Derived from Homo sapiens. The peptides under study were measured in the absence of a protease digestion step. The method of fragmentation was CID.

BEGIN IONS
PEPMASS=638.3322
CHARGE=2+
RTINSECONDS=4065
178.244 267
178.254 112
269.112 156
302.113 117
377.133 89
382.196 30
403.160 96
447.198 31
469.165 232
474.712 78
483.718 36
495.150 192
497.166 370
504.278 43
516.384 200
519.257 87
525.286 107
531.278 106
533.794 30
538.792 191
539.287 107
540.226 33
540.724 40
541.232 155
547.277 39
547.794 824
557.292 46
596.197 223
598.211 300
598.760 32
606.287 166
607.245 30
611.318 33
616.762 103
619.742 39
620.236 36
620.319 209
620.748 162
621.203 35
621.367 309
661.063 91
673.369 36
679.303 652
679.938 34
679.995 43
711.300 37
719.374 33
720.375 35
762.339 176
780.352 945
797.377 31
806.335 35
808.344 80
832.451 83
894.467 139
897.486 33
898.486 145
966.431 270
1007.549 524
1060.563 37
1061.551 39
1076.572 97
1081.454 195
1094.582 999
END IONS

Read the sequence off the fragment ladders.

From precursor m/z 638.3322 and charge 2+, the neutral mass comes to 1274.650 Da.

y series, read from the C-terminus, beginning at water plus a proton (19.018):
y2 269.112: +250.094 = a gap (could be C + F, or S + Y, in either order)
y3 382.196: +113.084 = L/I
y4 519.257: +137.061 = H
y5 606.287: +87.030 = S
y6 719.374: +113.087 = L/I
y7 832.451: +113.077 = L/I
y9 1060.563: +228.112 = a gap (could be D + L/I, or E + V, or M + P, in either order)
Final y -> MH+: 215.09 = a gap (could be N + T, or Q + S, in either order)

Reading the b ions from the N-terminus, with a proton (1.007) as the start:
b(n) 557.292: +556.285 = unidentified residues
b(n) 894.467: +337.175 = unidentified residues
b(n) 1007.549: +113.082 = L/I
b(n) 1094.582: +87.033 = S
End of the b ladder to MH+ - H2O: 163.06 = Y

From these steps alone: <gap 215.09><gap 228.112>LLSHLSY. Each L may be isoleucine.

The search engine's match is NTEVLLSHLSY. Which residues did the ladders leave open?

215.09 Da is NT, whose residues add up to 215.091.
228.112 Da is EV, whose residues add up to 228.111.
The whole peptide comes to 1274.651 Da, against 1274.650 measured.

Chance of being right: 99%
Explained peaks:
- 269.112: y2
- 382.196: y3
- 519.257: y4
- 606.287: y5
- 719.374: y6
- 832.451: y7
- 1060.563: y9
- 557.292: b5
- 894.467: b8
- 1007.549: b9
- 504.278: b9^2
- 1094.582: b10
- 547.794: b10^2
- 1076.572: b10-H2O
- 538.792: b10-H2O^2